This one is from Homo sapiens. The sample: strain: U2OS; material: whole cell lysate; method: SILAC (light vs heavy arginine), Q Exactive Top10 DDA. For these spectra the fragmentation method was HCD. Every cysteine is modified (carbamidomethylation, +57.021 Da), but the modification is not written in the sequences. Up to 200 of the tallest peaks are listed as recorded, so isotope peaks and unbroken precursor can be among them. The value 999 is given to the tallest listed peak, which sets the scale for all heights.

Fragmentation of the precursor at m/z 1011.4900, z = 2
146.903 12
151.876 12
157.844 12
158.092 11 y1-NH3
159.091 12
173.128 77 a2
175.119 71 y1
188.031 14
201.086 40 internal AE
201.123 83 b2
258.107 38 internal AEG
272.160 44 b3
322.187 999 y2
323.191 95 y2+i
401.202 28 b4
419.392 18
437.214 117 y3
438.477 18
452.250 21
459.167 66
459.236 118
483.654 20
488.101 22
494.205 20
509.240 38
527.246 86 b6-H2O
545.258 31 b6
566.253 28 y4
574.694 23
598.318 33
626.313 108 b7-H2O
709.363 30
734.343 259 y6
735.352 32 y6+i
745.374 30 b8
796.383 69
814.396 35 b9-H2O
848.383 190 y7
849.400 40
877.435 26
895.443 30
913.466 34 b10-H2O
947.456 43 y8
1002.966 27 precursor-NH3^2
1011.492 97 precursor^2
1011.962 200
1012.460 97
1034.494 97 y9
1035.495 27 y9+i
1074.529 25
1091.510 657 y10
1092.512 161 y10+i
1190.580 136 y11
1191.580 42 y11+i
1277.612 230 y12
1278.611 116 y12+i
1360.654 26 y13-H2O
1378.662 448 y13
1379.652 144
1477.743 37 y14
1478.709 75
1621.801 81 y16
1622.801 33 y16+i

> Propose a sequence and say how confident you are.
SLAEGSVTSVGSVNPAEN(deam)FR, high, 99%